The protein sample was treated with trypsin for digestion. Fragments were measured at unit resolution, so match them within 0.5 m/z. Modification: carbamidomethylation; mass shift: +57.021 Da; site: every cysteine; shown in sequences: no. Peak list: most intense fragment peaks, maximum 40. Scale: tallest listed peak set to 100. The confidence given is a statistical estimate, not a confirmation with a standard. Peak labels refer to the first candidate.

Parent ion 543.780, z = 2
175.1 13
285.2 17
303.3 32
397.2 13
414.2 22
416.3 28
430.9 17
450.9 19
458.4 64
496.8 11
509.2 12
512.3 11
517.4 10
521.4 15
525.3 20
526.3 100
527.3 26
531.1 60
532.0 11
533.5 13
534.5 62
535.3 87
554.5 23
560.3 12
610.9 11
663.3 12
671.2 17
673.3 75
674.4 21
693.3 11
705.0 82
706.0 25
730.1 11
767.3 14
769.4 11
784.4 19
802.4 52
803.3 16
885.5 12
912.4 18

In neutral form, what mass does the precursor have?
Evaluating 2 × (m/z − 1.00728) gives 1085.545 Da.

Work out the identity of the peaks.
y1: 175.1
y2: 303.3
y3: 416.3
y5: 673.3
y6: 802.4
y7^2: 458.4
b3: 285.2
b4: 414.2
b6: 671.2
b7: 784.4
b8: 912.4
b4-NH3: 397.2
b5-H2O: 525.3
b7-NH3: 767.3
parent-H2O^2: 534.5
y5 iso1: 674.4
y6 iso1: 803.3

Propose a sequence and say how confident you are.
GNLEEQIQR
Confidence: 99%